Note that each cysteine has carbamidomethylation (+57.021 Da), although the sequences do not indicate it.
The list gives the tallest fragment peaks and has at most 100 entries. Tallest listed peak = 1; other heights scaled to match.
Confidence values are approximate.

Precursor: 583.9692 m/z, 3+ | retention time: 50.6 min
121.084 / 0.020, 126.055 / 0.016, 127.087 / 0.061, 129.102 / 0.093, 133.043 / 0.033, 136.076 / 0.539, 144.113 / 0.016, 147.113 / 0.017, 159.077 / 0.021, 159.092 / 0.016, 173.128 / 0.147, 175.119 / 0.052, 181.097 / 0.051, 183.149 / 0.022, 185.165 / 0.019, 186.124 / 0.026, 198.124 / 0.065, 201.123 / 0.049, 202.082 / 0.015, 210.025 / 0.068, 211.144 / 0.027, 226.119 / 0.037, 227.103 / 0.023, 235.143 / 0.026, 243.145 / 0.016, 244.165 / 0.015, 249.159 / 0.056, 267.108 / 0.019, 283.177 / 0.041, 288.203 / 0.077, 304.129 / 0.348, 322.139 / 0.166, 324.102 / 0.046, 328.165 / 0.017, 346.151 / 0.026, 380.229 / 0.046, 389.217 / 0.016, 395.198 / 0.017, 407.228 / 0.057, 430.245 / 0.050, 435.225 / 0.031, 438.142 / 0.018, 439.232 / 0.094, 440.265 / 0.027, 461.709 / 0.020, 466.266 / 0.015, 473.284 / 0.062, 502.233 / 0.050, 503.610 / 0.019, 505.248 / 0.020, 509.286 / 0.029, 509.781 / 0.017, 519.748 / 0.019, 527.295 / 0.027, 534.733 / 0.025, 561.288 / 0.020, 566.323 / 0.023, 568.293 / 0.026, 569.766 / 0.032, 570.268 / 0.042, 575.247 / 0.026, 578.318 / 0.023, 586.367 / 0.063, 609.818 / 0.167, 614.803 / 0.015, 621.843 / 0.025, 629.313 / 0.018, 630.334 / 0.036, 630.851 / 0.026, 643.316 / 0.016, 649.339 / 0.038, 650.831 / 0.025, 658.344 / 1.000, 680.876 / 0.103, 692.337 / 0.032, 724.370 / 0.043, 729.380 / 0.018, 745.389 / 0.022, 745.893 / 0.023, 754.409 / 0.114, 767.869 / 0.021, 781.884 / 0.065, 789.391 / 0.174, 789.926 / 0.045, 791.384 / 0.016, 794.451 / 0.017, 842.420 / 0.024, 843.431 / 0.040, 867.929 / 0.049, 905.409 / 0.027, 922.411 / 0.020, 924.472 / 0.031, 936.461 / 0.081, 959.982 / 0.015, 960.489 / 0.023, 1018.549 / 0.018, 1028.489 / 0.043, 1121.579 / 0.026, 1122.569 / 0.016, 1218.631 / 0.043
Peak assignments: 175.119: y_1, 288.203: y_2, 692.337: y_6, 789.391: y_7, 395.198: y_7++, 936.461: y_8, 1121.579: y_10, 561.288: y_10++, 1218.631: y_11, 609.818: y_11++, 658.344: y_12++, 159.077: b_2, 322.139: b_3, 435.225: b_4, 649.339: y_12-H2O++, 304.129: b_3-H2O, 407.228: a_4, 183.149: internal-IP-CO, 186.124: internal-GK, 211.144: internal-IP, 283.177: internal-PGK, 380.229: internal-PPGK, 430.245: internal-PGKF, 527.295: internal-PPGKF, 136.076: immonium Y
Peptide: GTYIPPGKFPSGMEIR
Confidence: 99%
Other candidates: none
PTMs: none
Chemical formula: C80H124N20O22S
Calculated mass: 1748.8920 Da
Explained intensity: 55%
Species: Homo sapiens
Measured neutral mass: 1748.886 Da
Residues the ladder does not order: G1-T2, G7-K8, S11-E14

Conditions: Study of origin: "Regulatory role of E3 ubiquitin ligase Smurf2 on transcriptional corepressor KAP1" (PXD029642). Sample species: Homo sapiens. Sample details: strain: HEK293T; material: cells; genotype: FLAG-KAP1 overexpression. Digestion enzyme: trypsin. Fragment spectra were generated by HCD and measured on Q Exactive.